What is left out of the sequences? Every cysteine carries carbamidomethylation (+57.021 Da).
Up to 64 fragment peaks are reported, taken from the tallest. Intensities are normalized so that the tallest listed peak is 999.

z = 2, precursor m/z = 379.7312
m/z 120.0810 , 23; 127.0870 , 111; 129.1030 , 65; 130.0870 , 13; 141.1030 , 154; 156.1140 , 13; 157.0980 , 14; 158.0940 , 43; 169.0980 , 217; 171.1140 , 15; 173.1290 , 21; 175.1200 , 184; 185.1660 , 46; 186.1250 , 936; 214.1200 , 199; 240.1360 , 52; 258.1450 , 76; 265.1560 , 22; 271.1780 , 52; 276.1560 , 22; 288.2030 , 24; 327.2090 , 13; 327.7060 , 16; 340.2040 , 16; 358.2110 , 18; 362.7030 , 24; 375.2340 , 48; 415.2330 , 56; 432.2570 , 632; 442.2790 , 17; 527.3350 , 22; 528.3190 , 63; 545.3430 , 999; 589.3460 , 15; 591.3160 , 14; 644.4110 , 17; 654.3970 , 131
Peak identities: 175.1200 y1 +R | 288.2030 y2 +L | 375.2340 y3 +S | 432.2570 y4 +G | 545.3430 y5 +I | 644.4110 y6 +V | 214.1200 b2 +NV | 327.2090 b3 +I | 158.0940 y1-NH3 | 271.1780 y2-NH3 | 358.2110 y3-NH3 | 415.2330 y4-NH3 | 527.3350 y5-H2O | 528.3190 y5-NH3 | 186.1250 a2 | 171.1140 int. IG | 240.1360 int. IGS-H2O | 258.1450 int. IGS
Best candidate: NVIGSLR (high, 99%)
Explained intensity: 78% | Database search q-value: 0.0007 | Observed mass: 757.448 Da | Order not fixed by the main ion series: none

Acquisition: Material from Arabidopsis thaliana was analysed. The sample: strain: Col-0; genotype: wild type; material: seedlings (cotyledons); treatment: none (no lincomycin); time: 6 days after sowing; extract: soluble protein fraction. Digestion of the proteins employed trypsin. The measurements were made on Q Exactive.